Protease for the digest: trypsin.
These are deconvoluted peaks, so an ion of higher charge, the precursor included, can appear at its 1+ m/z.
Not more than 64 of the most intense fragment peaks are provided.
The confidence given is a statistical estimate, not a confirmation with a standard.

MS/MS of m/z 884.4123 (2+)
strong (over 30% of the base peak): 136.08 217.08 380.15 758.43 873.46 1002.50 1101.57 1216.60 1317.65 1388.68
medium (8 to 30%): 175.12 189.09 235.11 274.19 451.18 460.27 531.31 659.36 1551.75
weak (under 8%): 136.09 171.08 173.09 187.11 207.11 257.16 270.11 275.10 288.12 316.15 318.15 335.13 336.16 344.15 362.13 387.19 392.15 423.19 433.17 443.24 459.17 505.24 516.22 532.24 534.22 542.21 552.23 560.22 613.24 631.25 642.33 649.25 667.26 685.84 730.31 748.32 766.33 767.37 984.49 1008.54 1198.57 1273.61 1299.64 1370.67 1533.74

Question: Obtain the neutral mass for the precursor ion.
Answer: Taking the proton mass 1.00728 off the m/z and then multiplying by 2 gives 1766.810 Da.

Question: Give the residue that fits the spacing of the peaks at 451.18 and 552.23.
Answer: A gap of 101.05 fits threonine (T), residue mass 101.05.

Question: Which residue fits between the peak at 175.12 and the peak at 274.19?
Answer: The gap amounts to 99.07; the matching residue is valine (V) at residue mass 99.07.

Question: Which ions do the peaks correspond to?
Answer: y1 at 175.12, y2 at 274.19, y3 at 460.27, y4 at 531.31, y5 at 659.36, y6 at 758.43, y7 at 873.46, y8 at 1002.50, y9 at 1101.57, y10 at 1216.60, y11 at 1317.65, y12 at 1388.68, y13 at 1551.75, b2 at 217.08, b3 at 380.15, b4 at 451.18, b5 at 552.23, b6 at 667.26, b7 at 766.33, y2-NH3 at 257.16, y3-NH3 at 443.24, y8-H2O at 984.49, y11-H2O at 1299.64, y12-H2O at 1370.67, y12-H2O++ at 685.84, y13-H2O at 1533.74, y13-H2O++ at 767.37, b3-H2O at 362.13, b4-H2O at 433.17, b5-H2O at 534.22, b6-H2O at 649.25, b7-H2O at 748.32, a2 at 189.09, a4 at 423.19, internal-AT at 173.09, internal-YA-CO at 207.11, internal-YA at 235.11, internal-ATD-H2O at 270.11, internal-ATD at 288.12, internal-TDV at 316.15, internal-YAT-H2O at 318.15, internal-YAT at 336.16, internal-DVE at 344.15, internal-ATDV at 387.19, internal-DVED at 459.17, imm(Y) at 136.08

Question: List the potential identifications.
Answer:
  SEYATDVEDVQAWVR (99%)

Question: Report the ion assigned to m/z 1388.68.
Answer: The peak at m/z 1388.68 is the ion y12, which here means the last 12 residues (ATDVEDVQAWVR), charge 1+.

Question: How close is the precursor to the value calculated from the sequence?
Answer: From the calculated m/z, 884.4128, an error of -0.6 ppm follows.